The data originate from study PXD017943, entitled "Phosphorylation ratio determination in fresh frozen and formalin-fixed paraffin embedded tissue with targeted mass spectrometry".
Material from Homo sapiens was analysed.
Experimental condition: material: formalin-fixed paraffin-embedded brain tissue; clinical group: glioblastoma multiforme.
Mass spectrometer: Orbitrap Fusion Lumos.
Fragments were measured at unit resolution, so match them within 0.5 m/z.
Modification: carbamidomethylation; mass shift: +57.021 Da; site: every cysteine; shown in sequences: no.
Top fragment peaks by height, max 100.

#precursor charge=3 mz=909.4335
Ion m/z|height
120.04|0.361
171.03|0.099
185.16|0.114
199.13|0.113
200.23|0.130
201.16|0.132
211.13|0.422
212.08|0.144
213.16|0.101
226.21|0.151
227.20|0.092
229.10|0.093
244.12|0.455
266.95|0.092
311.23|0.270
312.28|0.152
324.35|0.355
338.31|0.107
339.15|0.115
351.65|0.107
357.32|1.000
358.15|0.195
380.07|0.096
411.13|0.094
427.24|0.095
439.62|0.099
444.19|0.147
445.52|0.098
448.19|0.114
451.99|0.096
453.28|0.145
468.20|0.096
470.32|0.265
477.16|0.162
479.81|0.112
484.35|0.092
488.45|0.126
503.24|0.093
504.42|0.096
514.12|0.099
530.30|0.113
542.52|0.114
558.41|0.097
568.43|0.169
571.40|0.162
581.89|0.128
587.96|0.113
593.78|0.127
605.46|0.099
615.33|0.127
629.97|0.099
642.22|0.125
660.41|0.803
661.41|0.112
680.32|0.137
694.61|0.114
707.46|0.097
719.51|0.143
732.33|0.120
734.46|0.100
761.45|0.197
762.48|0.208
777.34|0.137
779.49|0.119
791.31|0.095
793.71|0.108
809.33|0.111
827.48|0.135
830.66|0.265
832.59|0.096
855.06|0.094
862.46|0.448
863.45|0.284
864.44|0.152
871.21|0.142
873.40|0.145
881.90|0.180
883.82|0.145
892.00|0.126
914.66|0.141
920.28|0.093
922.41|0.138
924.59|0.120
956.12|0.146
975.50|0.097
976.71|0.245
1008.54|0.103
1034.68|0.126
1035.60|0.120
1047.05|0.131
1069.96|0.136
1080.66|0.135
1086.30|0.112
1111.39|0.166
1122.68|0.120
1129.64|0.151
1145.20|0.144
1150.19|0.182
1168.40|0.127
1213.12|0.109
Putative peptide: ENIIPLLVTSNS[Phospho]DQFLTTPDGDEK (45%) or ENIIPLLVTS[Phospho]NSDQFLTTPDGDEK (35%) or ENIIPLLVT[Phospho]SNSDQFLTTPDGDEK (20%)
Positional isomers that this scan does not fully resolve.
Neutral mass: 2725.279 Da
Fragment matches (first sequence): 448.19 y4 | 660.41 y6 | 761.45 y7 | 862.46 y8 | 975.50 y9 | 1122.68 y10 | 244.12 b2 | 357.32 b3 | 470.32 b4 | 226.21 b2-H2O | 453.28 b4-NH3 | 976.71 b9-NH3 | 827.48 b15-H3PO4^2 | 1080.66 b10 or y19^2 | 120.04 imm F | 358.15 b3 iso1 | 661.41 y6 iso1 | 863.45 y8 iso1